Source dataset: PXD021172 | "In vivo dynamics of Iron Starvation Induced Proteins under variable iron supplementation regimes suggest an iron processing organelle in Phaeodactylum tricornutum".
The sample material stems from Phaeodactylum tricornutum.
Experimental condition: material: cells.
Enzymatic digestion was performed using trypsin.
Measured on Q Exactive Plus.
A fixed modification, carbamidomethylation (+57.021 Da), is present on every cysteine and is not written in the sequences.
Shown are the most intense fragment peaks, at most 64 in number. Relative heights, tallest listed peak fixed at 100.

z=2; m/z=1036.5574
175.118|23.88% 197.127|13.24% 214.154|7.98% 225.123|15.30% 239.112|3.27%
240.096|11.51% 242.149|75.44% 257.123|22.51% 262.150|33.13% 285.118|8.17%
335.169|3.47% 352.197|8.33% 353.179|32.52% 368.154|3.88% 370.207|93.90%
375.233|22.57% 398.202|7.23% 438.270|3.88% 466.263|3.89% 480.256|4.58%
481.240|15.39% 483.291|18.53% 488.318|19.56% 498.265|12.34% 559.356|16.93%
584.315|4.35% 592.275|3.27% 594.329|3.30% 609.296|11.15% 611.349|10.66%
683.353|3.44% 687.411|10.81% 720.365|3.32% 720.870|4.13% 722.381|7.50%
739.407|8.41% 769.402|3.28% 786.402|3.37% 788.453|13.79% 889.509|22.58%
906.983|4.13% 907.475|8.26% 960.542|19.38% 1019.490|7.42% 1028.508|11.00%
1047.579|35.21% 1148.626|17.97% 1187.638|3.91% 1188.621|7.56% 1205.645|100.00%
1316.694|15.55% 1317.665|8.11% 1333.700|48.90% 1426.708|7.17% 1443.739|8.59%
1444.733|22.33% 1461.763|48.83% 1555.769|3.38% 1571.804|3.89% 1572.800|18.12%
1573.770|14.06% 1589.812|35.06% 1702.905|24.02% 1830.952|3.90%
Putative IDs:
#1 LQQLQQQGTSATTQALLSR | 99%
PTMs: none
Theoretical neutral mass: 2071.1022 Da
Precursor mass error: -0.9 ppm
Explained intensity: 83%
Bonds covered: 17 of 18
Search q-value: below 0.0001
Protein: Uncharacterized protein (PHATRDRAFT_42650, B7FP22)
Location: 50-68
Organism: Phaeodactylum tricornutum
Precursor neutral mass: 2071.100 Da
Residues whose order the peaks leave open: L1-Q2
Labelled peaks: 175.12 y1, 262.15 y2, 375.23 y3, 488.32 y4, 559.36 y5, 687.41 y6, 788.45 y7, 889.51 y8, 960.54 y9, 1047.58 y10, 1148.63 y11, 1205.65 y12, 1333.70 y13, 1461.76 y14, 1589.81 y15, 1702.91 y16, 1830.95 y17, 242.15 b2, 370.21 b3, 483.29 b4, 611.35 b5, 739.41 b6, 1187.64 y12-18, 1188.62 y12-17, 1443.74 y14-18, 1444.73 y14-17, 1571.80 y15-18, 1572.80 y15-17, 786.40 y15-18(2+), 906.98 y17-18(2+), 225.12 b2-17, 352.20 b3-18, 353.18 b3-17, 466.26 b4-17, 594.33 b5-17, 722.38 b6-17, 214.15 a2, 257.12 internal-QQ, 498.27 internal-QQLQ